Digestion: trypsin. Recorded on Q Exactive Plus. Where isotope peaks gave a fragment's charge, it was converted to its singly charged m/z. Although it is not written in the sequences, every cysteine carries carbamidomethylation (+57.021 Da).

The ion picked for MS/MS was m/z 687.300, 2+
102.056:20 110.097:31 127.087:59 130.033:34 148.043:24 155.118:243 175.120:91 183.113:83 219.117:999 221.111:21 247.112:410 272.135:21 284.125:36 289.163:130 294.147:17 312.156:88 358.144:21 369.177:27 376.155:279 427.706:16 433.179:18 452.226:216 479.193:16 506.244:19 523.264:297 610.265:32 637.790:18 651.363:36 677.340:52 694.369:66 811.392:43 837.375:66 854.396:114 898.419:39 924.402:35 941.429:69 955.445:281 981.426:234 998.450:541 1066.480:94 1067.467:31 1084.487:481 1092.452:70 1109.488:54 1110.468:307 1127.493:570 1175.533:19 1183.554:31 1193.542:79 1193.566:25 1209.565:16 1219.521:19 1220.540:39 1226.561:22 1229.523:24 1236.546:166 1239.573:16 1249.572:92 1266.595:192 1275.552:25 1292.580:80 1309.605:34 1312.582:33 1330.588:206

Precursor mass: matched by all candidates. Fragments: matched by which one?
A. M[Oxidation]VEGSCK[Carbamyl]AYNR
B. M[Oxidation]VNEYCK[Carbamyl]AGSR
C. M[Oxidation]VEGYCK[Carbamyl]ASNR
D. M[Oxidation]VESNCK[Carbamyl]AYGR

Which one? A, M[Oxidation]VEGSCK[Carbamyl]AYNR. The counts of b and y ions that match are 14 for A, 4 for B, 9 for C and 6 for D.

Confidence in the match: 90%
Peak labels:
102.056	imm. E
175.120	y1
183.113	b2-CH4SO
219.117	a2
247.112	b2
272.135	y2-NH3
289.163	y2
312.156	b3-CH4SO
358.144	b3-H2O
369.177	b4-CH4SO
376.155	b3
427.706	y6++
433.179	b4
452.226	y3
523.264	y4
677.340	y5-NH3
694.369	y5
837.375	y6-NH3
854.396	y6
924.402	y7-NH3
941.429	y7
981.426	y8-NH3
998.450	y8
1109.488	y9-H2O
1110.468	y9-NH3
1127.493	y9
1226.561	y10